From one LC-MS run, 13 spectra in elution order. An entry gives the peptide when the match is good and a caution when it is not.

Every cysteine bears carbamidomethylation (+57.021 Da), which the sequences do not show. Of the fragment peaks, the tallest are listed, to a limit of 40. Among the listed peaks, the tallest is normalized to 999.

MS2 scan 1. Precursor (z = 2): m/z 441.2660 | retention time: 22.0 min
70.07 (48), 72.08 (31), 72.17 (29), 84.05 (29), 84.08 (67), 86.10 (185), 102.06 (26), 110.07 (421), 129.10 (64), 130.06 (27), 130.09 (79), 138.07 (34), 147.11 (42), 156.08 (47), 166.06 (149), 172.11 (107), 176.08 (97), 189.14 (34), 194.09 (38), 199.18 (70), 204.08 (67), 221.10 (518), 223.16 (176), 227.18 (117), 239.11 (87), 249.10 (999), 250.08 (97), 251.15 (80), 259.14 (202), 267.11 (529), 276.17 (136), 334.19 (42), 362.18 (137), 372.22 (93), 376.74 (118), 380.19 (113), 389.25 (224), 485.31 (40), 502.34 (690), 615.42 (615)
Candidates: {"EHILLSR(me)": "90%"}
PTMs: methylation on R7
Mass error: +5.0 ppm
Intensity explained: 78%
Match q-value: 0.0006
Order taken from the database: none
Marked peaks:
b2-H2O: 249.10
y4: 502.34
y5: 615.42
b2: 267.11
immonium H: 110.07
y3: 389.25
y2-NH3: 259.14
immonium L/I: 86.10
int HI-CO: 223.16
b3-H2O: 362.18
y2: 276.17
y6 2+: 376.74
int IL: 227.18
b3: 380.19
y1-NH3: 172.11
y3-NH3: 372.22
a2: 239.11
int HI: 251.15
int IL-CO: 199.18
y4-NH3: 485.31
y1: 189.14
immonium E-H2O: 84.05
a1: 102.06

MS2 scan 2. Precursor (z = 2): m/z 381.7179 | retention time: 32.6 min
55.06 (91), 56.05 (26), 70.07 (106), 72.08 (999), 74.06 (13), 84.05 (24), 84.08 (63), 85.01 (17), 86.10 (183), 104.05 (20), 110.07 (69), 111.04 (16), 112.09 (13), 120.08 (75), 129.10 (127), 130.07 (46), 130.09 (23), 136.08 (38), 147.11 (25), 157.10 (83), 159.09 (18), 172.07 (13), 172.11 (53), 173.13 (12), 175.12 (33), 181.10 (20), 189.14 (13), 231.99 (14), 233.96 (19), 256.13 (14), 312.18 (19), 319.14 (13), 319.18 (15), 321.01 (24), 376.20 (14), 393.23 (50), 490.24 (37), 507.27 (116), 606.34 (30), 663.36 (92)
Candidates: {"VGVNGFR(me)": "90%"}
PTMs: methylation on R7
Mass error: +3.7 ppm
Intensity explained: 65%
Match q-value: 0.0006
Order taken from the database: G5-F6
Marked peaks:
immonium V: 72.08
a2: 129.10
y4: 507.27
y6: 663.36
b2: 157.10
immonium F: 120.08
y1-NH3: 172.11
y3: 393.23
y4-NH3: 490.24
y5: 606.34
y2-NH3: 319.18
y3-NH3: 376.20
int NG: 172.07
y1: 189.14
int NGF: 319.14

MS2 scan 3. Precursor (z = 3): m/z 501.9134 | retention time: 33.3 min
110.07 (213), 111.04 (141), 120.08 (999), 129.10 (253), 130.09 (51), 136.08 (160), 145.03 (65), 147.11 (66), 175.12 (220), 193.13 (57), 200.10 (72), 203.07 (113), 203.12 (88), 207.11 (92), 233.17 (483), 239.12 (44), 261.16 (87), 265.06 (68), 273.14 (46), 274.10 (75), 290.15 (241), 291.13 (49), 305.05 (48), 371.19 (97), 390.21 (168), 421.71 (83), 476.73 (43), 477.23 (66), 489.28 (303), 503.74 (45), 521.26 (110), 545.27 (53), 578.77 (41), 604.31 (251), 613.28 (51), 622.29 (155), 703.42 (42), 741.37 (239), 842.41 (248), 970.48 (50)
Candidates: {"LFSDAQTHDVGTGR": "99%"}
PTMs: none
Mass error: +4.6 ppm
Intensity explained: 73%
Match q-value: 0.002
Order taken from the database: L1-F2, G11-G13
Marked peaks:
immonium F: 120.08
a2: 233.17
y5: 489.28
y6: 604.31
y8: 842.41
y7: 741.37
y1: 175.12
immonium H: 110.07
y4: 390.21
y12 2+: 622.29
int SD: 203.07
y10 2+: 521.26
y7 2+: 371.19
b2: 261.16
y8 2+: 421.71
int SDA: 274.10
int AQ: 200.10
y9-NH3 2+: 477.23
y12-H2O 2+: 613.28
y9: 970.48
int TH: 239.12
y9-H2O 2+: 476.73
y11 2+: 578.77

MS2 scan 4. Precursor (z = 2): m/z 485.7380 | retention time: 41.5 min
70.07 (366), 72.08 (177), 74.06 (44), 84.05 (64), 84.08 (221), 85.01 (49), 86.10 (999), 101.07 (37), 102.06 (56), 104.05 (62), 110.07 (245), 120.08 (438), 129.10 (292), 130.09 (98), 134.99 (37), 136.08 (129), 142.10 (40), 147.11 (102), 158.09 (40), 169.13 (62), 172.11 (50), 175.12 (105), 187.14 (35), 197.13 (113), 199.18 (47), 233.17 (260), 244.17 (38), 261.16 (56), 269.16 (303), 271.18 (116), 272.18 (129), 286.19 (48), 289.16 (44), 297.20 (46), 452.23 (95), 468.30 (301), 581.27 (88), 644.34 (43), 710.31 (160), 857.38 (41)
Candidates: {"LFEEYGGR": "95%"}
PTMs: none
Mass error: +6.0 ppm
Intensity explained: 45%
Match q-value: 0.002
Order taken from the database: none
Marked peaks:
immonium L/I: 86.10
immonium F: 120.08
a2: 233.17
y6: 710.31
immonium Y: 136.08
y1: 175.12
y4: 452.23
y5: 581.27
immonium E-H2O: 84.05
b2: 261.16
immonium E: 102.06
y3: 289.16
y7: 857.38
y1-NH3: 158.09

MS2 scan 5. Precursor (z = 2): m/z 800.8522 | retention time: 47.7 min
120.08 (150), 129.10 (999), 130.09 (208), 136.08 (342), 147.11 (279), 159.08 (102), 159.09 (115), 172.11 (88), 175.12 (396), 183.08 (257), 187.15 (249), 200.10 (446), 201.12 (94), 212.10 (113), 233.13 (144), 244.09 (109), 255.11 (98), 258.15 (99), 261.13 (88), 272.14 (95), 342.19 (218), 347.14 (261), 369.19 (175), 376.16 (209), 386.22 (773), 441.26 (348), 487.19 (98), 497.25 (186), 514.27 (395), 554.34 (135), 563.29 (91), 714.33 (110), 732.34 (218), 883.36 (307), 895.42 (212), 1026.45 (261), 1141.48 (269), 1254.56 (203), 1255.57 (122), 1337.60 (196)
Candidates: {"AQM(ox)LDMYW(diox)QPNR": "90%"}
PTMs: oxidation on M3 and dioxidation on W8
Mass error: +5.5 ppm
Intensity explained: 59%
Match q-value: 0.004
Order taken from the database: A1-Q2, P10-N11
Marked peaks:
y3: 386.22
b2: 200.10
y1: 175.12
y4: 514.27
immonium Y: 136.08
y8: 1141.48
y7: 1026.45
b3: 347.14
b2-NH3: 183.08
y5: 732.34
y6: 895.42
int M(ox)LD: 376.16
y9: 1254.56
y10-CH4SO: 1337.60
y4-NH3: 497.25
y3-NH3: 369.19
int M(ox)L-CO: 233.13
immonium W: 159.09
int PN: 212.10
y2-NH3: 272.14
a2: 172.11
int M(ox)L: 261.13

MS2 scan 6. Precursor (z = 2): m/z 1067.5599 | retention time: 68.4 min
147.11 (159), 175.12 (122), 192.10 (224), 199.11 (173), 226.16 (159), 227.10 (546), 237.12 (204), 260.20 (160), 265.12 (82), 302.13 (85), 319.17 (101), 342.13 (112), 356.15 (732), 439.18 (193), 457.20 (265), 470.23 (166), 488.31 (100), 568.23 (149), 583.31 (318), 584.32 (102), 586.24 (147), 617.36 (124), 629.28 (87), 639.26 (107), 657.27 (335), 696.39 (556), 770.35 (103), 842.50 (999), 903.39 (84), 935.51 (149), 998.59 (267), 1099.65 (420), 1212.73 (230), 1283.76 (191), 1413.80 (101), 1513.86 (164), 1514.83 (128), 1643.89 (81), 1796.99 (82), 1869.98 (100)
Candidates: {"YTPEETEAITGVPKEDIIK isolated at M+1": "99%"}
PTMs: none
Intensity explained: 63%
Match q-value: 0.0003
Order taken from the database: Y1-T2, P3-E5, T6-E7, G11-V12, P13-K14, D16-I17
Marked peaks:
y7: 842.50
int PEE: 356.15
int PKEDII: 696.39
y10: 1099.65
int PKEDI: 583.31
y9: 998.59
int TPEE: 457.20
y11: 1212.73
a2: 237.12
y12: 1283.76
int PKED: 470.23
y14: 1513.86
y2: 260.20
y1: 147.11
int PEETE: 586.24
y5: 617.36
y4: 488.31
int TEA: 302.13
b8-H2O: 903.39
b2: 265.12

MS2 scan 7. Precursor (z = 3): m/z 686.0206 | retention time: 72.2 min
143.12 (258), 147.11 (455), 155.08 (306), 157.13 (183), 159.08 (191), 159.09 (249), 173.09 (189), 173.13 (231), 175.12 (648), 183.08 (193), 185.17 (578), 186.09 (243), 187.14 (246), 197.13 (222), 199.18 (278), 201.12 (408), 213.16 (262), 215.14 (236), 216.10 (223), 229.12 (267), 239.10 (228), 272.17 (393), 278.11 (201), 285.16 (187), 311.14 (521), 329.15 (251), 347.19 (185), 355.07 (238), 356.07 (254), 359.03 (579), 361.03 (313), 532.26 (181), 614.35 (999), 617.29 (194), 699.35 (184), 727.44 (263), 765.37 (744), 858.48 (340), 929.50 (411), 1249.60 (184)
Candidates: {"IVYNAVFN(deam)SDSNLKDISR": "15%", "IVYNAVFNSDSN(deam)LKDISR": "10%"}
The fragments leave the site open.
Marked peaks (top candidate):
y1: 175.12
a2: 185.17
b2: 213.16
y11: 1249.60

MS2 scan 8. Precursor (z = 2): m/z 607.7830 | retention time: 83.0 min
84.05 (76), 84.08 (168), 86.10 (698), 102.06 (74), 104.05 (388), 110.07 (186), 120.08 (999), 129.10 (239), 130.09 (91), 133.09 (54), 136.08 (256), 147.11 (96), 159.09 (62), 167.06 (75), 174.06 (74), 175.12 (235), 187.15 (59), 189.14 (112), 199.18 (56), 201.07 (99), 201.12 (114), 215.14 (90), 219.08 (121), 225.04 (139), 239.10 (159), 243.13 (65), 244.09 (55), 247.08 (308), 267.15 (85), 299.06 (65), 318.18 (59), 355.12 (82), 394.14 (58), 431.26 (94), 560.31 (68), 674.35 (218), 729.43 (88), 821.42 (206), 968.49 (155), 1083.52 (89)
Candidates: {"MDFFNEIE(me)R": "80%", "MDFFNEIER(me)": "5%"}
The fragments leave the site open.
Marked peaks (top candidate):
immonium F: 120.08
immonium L/I: 86.10
immonium M: 104.05
b2: 247.08
y1: 175.12
y5: 674.35
y6: 821.42
y7: 968.49
a2: 219.08
y3: 431.26
int EI-CO: 215.14
y8: 1083.52
immonium E-H2O: 84.05
immonium E: 102.06
y4: 560.31
int EI: 243.13
y2: 318.18
b3: 394.14
int NE: 244.09

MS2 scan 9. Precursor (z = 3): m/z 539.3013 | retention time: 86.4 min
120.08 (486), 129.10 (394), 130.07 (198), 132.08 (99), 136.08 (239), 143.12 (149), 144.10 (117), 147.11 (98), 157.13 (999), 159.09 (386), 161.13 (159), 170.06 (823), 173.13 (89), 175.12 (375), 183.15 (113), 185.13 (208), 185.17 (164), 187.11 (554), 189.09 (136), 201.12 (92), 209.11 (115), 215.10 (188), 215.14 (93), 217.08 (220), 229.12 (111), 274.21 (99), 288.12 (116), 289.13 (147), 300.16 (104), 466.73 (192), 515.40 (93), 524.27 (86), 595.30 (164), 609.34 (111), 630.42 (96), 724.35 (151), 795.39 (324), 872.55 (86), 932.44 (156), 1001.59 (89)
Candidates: {"AIDVSEEEIDKLLK(me)": "70%"}
Marked peaks:
a2: 157.13
b2: 185.13
y1: 161.13
y1-H2O: 143.12
y1-NH3: 144.10
y10 2+: 609.34
b3: 300.16
y2: 274.21
y5: 630.42
y4: 515.40
y8: 1001.59
y7: 872.55

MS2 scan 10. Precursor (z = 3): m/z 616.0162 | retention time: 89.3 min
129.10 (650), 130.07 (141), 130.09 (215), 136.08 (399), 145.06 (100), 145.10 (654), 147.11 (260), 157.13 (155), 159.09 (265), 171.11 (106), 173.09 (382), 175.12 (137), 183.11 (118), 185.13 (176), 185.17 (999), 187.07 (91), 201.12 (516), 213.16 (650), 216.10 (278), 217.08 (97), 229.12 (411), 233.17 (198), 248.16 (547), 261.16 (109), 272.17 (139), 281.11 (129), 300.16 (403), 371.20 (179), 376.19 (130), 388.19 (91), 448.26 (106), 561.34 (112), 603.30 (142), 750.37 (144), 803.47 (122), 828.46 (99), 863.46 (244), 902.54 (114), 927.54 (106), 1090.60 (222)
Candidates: {"TALDALAVYVNKDNPIK isolated at M+1": "90%"}
PTMs: none
Intensity explained: 35%
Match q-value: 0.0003
Order taken from the database: T1-A2, L3-V8, N11-I16
Marked peaks:
a2: 145.10
y1-H2O: 129.10
int ALD: 300.16
immonium Y: 136.08
b2: 173.09
y1: 147.11
y9: 1090.60
y1-NH3: 130.09
int ALDA: 371.20
y8: 927.54
y7: 828.46

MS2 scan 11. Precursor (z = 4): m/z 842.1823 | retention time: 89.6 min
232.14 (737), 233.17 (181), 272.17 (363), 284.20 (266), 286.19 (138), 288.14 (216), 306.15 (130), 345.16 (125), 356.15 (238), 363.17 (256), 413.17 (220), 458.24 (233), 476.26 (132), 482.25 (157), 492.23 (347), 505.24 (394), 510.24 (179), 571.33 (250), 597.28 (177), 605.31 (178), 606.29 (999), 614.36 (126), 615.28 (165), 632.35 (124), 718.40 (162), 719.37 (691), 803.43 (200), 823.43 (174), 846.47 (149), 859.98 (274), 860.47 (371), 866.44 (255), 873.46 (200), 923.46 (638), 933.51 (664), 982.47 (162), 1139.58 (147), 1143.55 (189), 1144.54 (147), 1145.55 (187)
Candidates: {"VKHHEEIPIAHISNLFPEEGYGFITSADGR isolated at M+2": "90%"}
PTMs: none
Intensity explained: 57%
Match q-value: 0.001
Order taken from the database: V1-I7, P8-N14, P17-E19, S26-D28, G29-R30
Marked peaks:
y6: 606.29
y2: 232.14
y7: 719.37
b16 2+: 933.51
y9: 923.46
y5: 505.24
b15 2+ isotope: 860.47
b15 2+: 859.98
y8: 866.44
int PEE: 356.15
int PEEG: 413.17
b7: 873.46
b14 2+: 803.43
y11: 1143.55
b20 2+: 1139.58

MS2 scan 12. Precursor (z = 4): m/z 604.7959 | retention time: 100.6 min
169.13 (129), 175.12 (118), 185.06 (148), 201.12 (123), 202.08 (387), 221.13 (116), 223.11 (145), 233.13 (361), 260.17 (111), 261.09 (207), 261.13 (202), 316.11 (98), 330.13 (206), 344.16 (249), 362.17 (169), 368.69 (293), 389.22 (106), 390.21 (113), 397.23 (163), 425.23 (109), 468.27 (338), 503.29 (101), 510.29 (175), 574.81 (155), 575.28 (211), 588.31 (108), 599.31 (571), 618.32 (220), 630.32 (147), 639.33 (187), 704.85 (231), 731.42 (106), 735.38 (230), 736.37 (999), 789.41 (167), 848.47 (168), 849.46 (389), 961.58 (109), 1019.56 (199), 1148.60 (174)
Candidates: {"SNPYTFQGLMEEGLIHMAHAR(me)": "75%"}
Marked peaks:
y6: 736.37
y5: 599.31
y7: 849.46
b2: 202.08
int PY-CO: 233.13
y4: 468.27
y6 2+: 368.69
int PYT-H2O: 344.16
y12 2+: 704.85
int ME: 261.09
int PY: 261.13
y9: 1019.56
y11 2+: 639.33
y9 2+: 510.29
y10: 1148.60
int PYT: 362.17
y3: 397.23
y10 2+: 574.81
b2-NH3: 185.06
y11-H2O 2+: 630.32
y2: 260.17
y7 2+: 425.23
int EEG: 316.11

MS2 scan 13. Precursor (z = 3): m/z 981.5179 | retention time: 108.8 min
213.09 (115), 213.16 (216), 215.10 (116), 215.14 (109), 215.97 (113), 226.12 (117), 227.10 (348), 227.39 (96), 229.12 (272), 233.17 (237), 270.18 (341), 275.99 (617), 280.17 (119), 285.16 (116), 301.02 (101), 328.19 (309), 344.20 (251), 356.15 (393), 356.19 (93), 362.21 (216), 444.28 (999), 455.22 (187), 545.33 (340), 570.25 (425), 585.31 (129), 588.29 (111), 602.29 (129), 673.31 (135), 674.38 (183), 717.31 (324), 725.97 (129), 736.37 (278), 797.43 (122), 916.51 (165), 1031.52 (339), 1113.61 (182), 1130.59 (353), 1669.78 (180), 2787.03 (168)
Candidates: {"ITFISTAVFPEEVDFLVDELETPSIK isolated at M+3": "90%"}
PTMs: none
Intensity explained: 50%
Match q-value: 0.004
Order taken from the database: I1-T2, I4-L16, E19-L20, P23-K26
Marked peaks:
y4: 444.28
int PEEVD: 570.25
int PEE: 356.15
y10: 1130.59
y5: 545.33
y9: 1031.52
int PEEVDF: 717.31
int LVD: 328.19
b3-H2O: 344.20
b3: 362.21
int PEEV: 455.22
y6: 674.38
y8: 916.51
b2: 215.14

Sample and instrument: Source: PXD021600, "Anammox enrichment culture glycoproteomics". Organisms in this study: Candidatus Kuenenia stuttgartensis and Candidatus Brocadia sapporoensis. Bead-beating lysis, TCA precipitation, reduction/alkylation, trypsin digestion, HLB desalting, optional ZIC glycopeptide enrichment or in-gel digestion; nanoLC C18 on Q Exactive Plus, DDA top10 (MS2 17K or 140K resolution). Sample conditions: material: enrichment culture biomass. Proteins were digested with trypsin. Fragmentation technique: HCD.